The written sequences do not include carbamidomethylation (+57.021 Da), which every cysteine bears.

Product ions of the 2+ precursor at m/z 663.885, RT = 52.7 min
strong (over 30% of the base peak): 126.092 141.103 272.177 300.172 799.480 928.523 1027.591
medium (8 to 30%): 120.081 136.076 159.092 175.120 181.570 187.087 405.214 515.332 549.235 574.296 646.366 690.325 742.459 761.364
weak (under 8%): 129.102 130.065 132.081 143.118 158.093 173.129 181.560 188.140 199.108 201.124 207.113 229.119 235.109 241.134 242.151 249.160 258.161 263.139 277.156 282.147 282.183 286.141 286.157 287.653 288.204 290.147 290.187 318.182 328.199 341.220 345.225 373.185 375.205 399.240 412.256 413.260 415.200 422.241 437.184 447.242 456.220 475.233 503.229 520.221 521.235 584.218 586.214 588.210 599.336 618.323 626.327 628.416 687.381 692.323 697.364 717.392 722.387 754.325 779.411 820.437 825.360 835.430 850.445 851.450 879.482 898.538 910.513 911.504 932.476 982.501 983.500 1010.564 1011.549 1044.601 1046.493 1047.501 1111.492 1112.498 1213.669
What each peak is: y_1 at 175.120 | y_2 at 345.225 | y_3 at 515.332 | y_4 at 628.416 | y_5 at 742.459 | y_6 at 799.480 | y_7 at 928.523 | y_8 at 1027.591 | y_9 at 1213.669 | b_2 at 300.172 | b_3 at 399.240 | y_1-NH3 at 158.093 | y_2-NH3 at 328.199 | y_7-H2O at 910.513 | y_7-NH3 at 911.504 | y_8-NH3 at 1010.564 | a_2 at 272.177 | internal VE-CO at 201.124 | internal VE at 229.119 | internal WV-CO at 258.161 | internal VEG at 286.141 | internal WV at 286.157 | internal K[+42.0106]K[+42.0106] at 341.220 | internal WVE at 415.200 | immonium K(ac)-NH3 at 126.092 | immonium K(ac) at 143.118 | immonium W at 159.092
ID: LWVEGNLK[+42.0106]K[+42.0106]R (prob. 0.90)
Monoisotopic mass: 1325.7456 Da | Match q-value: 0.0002

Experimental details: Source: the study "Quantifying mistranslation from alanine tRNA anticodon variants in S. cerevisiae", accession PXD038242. The sample comes from Saccharomyces cerevisiae. Experimental condition: material: cells; medium: medium lacking leucine and uracil. Protease for the digest: trypsin. Instrument: Orbitrap Eclipse; fragmentation: HCD.